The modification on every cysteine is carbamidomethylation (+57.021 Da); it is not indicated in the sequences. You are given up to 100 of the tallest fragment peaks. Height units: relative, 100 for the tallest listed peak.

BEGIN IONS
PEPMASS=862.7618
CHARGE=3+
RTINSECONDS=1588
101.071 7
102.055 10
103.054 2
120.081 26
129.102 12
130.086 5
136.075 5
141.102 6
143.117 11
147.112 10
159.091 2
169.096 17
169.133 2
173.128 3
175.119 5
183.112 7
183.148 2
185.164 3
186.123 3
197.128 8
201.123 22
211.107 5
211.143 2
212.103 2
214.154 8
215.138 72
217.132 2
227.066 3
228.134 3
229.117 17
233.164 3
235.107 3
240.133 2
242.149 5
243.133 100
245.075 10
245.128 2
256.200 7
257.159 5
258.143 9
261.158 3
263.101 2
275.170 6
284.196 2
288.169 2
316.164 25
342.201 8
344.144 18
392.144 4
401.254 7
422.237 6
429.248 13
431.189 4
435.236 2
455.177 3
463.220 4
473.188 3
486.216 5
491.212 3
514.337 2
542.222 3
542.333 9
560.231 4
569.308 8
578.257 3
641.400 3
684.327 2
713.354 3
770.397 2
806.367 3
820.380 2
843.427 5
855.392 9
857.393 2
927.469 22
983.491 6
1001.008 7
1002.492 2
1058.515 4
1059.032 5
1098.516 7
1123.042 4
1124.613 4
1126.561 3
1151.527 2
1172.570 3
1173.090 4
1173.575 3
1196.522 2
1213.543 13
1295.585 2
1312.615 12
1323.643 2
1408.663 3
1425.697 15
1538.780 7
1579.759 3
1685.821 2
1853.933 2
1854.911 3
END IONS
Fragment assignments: [(147.112, "y1"), (275.170, "y2"), (422.237, "y3"), (569.308, "y4"), (684.327, "y5"), (855.392, "y7"), (983.491, "y8"), (1098.516, "y9"), (1213.543, "y10"), (1312.615, "y11"), (1425.697, "y12"), (713.354, "y12 2+"), (1538.780, "y13"), (843.427, "y14 2+"), (1853.933, "y16"), (927.469, "y16 2+"), (1001.008, "y17 2+"), (1058.515, "y18 2+"), (1123.042, "y19 2+"), (1172.570, "y20 2+"), (243.133, "b2"), (342.201, "b3"), (129.102, "y1-H2O"), (130.086, "y1-NH3"), (257.159, "y2-H2O"), (258.143, "y2-NH3"), (1196.522, "y10-NH3"), (1295.585, "y11-NH3"), (1408.663, "y12-NH3"), (215.138, "a2"), (141.102, "internal-PA-CO"), (169.096, "internal-PA"), (186.123, "internal-KG"), (201.123, "internal-EV-CO"), (211.107, "internal-EV-H2O"), (217.132, "internal-FP-CO"), (227.066, "internal-ED-H2O"), (229.117, "internal-EV"), (233.164, "internal-FI-CO"), (235.107, "internal-DF-CO"), (245.075, "internal-ED"), (245.128, "internal-FP"), (261.158, "internal-FI"), (263.101, "internal-DF"), (316.164, "internal-FPA"), (344.144, "internal-VED"), (392.144, "internal-EDF"), (429.248, "internal-PAFI"), (431.189, "internal-DFPA"), (473.188, "internal-EVED"), (491.212, "internal-VEDF"), (542.333, "internal-PAFIL"), (641.400, "internal-PAFILV"), (101.071, "Q immonium"), (102.055, "E immonium"), (120.081, "F immonium")]
ID: IEVEDFPAFILVDDKGNDFFQK (prob. 99%)
Chemical formula: C121H176N26O37
Share of listed intensity explained: 79%
Backbone bonds with an ion: 18 of 21
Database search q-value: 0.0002
Observed mass: 2585.264 Da

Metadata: Proteins were subjected to digestion with trypsin. The instrument was Q Exactive HF, and the fragmentation method was HCD.